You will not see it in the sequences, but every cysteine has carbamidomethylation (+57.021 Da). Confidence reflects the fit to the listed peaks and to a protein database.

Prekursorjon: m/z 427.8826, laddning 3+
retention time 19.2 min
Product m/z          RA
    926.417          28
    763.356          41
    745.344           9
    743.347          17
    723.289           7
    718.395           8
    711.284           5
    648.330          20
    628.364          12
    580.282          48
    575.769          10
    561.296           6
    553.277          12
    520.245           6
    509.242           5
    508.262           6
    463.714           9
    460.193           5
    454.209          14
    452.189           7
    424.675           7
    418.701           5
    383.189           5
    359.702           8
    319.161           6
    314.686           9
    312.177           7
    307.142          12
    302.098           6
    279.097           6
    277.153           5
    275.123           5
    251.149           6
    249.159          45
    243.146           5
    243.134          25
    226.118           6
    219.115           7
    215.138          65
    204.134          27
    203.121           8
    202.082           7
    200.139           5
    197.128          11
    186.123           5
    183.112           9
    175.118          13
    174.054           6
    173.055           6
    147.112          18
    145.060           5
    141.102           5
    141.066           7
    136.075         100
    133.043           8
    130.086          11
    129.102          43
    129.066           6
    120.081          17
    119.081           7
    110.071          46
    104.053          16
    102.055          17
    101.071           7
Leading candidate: IELYDSNKDGK, probability 0.99
Mods: none; Elemental formula: C55H88N14O21; Calculated mass: 1280.6248 Da; Matched intensity: 56%; From protein: Calbindin-32-like isoform X1 (LOC116306424, A0A6P8J2P9); Residues: 155-165; Measured neutral mass: 1280.626 Da; Termini: one end was not made by the enzyme; Residues the ladder does not order: I1-E2, N7-K8
Fragment annotation:
136.075,Imm-Y
215.138,a2
249.159,internal LY-CO
129.102,y1-H2O
763.356,y7
926.417,y8
204.134,y2
243.134,b2
648.330,y6
147.112,y1
102.055,Imm-E
130.086,y1-NH3
575.769,y10-H2O++
745.344,y7-H2O
463.714,y8++
202.082,internal SN
561.296,y5
173.055,internal DG
279.097,internal YD
319.161,y3
186.123,y2-H2O
277.153,internal LY
145.060,internal DG-CO
243.146,internal NK

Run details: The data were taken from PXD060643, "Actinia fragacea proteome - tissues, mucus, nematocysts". Sampled organism(s): Actinia fragacea. Recorded for this sample: extract: SDT buffer protein extract, trypsin digest. The protein sample was treated with trypsin for digestion. Measured on Q Exactive HF.